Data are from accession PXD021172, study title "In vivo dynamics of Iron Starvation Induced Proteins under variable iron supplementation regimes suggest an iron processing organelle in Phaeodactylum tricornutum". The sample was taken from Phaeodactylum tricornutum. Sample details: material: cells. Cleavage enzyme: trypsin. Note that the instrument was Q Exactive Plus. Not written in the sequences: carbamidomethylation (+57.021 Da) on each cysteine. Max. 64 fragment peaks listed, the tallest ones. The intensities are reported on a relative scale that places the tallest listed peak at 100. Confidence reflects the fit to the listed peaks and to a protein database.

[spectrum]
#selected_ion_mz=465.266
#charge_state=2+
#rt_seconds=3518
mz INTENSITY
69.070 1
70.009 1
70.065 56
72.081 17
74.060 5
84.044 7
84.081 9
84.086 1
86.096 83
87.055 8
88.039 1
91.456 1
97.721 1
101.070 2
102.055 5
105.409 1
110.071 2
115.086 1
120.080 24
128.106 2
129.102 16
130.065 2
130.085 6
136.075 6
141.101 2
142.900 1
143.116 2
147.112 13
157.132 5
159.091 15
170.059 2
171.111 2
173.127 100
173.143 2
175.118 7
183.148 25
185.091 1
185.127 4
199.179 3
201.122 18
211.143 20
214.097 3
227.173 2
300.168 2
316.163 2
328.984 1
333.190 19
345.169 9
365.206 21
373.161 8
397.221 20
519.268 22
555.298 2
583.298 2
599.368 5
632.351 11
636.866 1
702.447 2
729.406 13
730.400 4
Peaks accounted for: y1 +K at 147.112, y2 +W at 333.190, y3 +W at 519.268, y4 +I at 632.351, y5 +P at 729.406, y5^2 at 365.206, b2 +SL at 201.122, y1-18 at 129.102, y1-17 at 130.085, y2-17 at 316.163, a2 at 173.127, LP-28 internal at 183.148, LP internal at 211.143, IW internal at 300.168, WW-28 internal at 345.169, WW internal at 373.161, PIW internal at 397.221, PIWW internal at 583.298, immonium P at 70.065, immonium K-17 at 84.081, immonium L/I at 86.096, immonium W at 159.091
Call: SLPIWWK
Confidence in the match: 0.95
Other possibilities: nothing close
Formula: C48H68N10O9
Protein: Elongation of fatty acids protein (elo6, Q2TNU8)
Protein's organism: Phaeodactylum tricornutum